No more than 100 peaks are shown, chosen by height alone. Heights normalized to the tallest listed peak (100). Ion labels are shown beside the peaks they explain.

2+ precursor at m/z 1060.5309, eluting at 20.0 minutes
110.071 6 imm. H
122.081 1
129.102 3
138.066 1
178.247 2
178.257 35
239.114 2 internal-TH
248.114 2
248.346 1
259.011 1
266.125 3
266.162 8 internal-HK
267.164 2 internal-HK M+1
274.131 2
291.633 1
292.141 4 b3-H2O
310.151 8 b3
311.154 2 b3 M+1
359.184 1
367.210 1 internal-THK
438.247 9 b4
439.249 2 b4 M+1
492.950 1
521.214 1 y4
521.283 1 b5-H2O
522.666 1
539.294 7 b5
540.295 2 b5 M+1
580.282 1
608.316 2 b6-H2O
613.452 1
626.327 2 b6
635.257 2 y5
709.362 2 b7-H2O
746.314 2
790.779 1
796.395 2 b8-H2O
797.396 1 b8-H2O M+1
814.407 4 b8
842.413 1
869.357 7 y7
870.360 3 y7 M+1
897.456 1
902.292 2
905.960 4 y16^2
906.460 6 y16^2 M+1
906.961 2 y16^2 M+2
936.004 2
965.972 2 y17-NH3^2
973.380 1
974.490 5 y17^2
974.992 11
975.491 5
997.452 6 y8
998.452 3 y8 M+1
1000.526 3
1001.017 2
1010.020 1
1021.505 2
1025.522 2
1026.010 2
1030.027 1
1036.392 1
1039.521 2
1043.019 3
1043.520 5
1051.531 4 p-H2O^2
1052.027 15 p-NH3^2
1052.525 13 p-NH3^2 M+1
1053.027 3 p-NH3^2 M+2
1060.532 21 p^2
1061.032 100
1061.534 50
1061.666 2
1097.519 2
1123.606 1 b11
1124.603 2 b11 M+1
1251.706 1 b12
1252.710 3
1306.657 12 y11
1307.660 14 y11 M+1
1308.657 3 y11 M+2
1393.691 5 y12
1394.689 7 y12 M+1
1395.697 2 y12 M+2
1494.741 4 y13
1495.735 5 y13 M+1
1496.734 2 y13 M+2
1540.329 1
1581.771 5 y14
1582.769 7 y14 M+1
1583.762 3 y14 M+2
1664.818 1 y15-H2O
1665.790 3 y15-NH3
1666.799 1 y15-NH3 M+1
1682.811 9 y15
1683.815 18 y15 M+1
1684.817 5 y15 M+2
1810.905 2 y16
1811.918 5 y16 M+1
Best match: ATHKTSTSPIVKSFNRNEC (prob. 99%)
Mods: none
Molecular formula: C89H146N28O30S
Monoisotopic mass: 2119.0480 Da
Precursor error: -0.4 ppm
Observed mass: 2119.047 Da

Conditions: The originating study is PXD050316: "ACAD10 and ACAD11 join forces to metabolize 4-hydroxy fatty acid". Organism of origin: Homo sapiens. Conditions of this sample: material: cell lysate affinity pull-down; extract: anti-HA pull-down. The proteins were cleaved with Glu-C. Acquisition: HCD on Orbitrap Fusion Lumos.